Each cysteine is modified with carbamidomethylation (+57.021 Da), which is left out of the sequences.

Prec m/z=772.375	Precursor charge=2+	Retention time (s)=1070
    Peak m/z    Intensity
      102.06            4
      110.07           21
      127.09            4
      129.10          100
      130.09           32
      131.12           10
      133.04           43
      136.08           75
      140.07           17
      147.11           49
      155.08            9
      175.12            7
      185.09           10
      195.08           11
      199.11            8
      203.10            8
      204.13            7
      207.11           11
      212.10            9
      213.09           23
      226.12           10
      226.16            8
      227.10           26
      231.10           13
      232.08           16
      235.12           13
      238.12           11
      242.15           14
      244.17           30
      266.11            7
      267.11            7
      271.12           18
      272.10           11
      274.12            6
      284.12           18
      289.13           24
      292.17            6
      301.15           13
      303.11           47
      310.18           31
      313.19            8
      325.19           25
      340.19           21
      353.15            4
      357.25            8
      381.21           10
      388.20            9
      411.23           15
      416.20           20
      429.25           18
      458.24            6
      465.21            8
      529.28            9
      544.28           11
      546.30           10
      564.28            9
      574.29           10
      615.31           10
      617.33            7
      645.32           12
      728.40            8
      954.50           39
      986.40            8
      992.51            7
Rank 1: ETACKPEIAYAYK
ID confidence: firm
Mods: only the fixed ones | Elemental formula: C69H106N16O22S | Calculated mass: 1542.7388 Da | Matched intensity: 50% | Bond coverage: 8 of 12 | Measured neutral mass: 1542.735 Da | Order not fixed by the main ion series: E1-T2, A3-K5, P6-E7
Explained peaks: 102.06 (a1), 129.10 (y1-H2O), 130.09 (y1-NH3), 133.04 (imm. C(cam)), 136.08 (imm. Y), 147.11 (y1), 203.10 (a2), 213.09 (b2-H2O), 231.10 (b2), 284.12 (b3-H2O), 292.17 (y2-H2O), 310.18 (y2), 340.19 (int. PEI), 381.21 (y3), 411.23 (int. PEIA), 544.28 (y4), 574.29 (int. PEIAY), 615.31 (y5), 645.32 (int. PEIAYA), 728.40 (y6), 954.50 (y8)

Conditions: The sample was digested using trypsin. Fragmentation: HCD; instrument: Q Exactive.